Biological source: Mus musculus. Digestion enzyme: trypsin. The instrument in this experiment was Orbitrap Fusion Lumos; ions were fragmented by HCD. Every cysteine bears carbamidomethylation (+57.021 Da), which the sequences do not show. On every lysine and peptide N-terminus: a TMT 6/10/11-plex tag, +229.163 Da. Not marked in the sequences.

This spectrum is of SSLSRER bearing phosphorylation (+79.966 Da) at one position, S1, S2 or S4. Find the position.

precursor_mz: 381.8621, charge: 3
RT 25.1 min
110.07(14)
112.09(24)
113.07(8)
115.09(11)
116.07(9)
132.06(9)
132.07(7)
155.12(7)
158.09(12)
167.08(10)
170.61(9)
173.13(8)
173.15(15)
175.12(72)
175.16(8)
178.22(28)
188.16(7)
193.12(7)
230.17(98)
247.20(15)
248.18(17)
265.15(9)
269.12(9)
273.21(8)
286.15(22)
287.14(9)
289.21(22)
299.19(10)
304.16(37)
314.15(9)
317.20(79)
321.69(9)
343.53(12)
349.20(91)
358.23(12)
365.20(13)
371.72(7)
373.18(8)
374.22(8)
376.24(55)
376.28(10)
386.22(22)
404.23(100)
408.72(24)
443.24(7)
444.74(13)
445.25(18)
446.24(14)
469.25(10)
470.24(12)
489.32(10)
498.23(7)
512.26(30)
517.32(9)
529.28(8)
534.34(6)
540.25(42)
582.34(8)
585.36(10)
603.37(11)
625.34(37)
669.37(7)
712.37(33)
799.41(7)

A modification at S4 accounts for b2 at 404.23 and b3 at 517.32, whereas one at S2 does not. Take b1 at 317.20, b2 at 404.23 and b3 at 517.32: this evidence fits S4 and not S1. The answer is S4, corresponding to SSLS[+79.9663]RER.

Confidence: 99%
Peak identities:
| m/z | ion |
|---|---|
| 112.09 | Imm-R-NH3 |
| 158.09 | y1-NH3 |
| 175.12 | y1 |
| 230.17 | intact tag |
| 265.15 | y4-H3PO4^2 |
| 286.15 | y2-H2O |
| 287.14 | y2-NH3 |
| 289.21 | a1 |
| 304.16 | y2 |
| 317.20 | b1 |
| 321.69 | y5-H3PO4^2 |
| 349.20 | parent-H3PO4^3 |
| 365.20 | y6-H3PO4^2 |
| 371.72 | b5-H3PO4^2 |
| 376.24 | a2 |
| 386.22 | b2-H2O |
| 404.23 | b2 |
| 443.24 | y3-NH3 |
| 489.32 | a3 |
| 517.32 | b3 |
| 529.28 | y4-H3PO4 |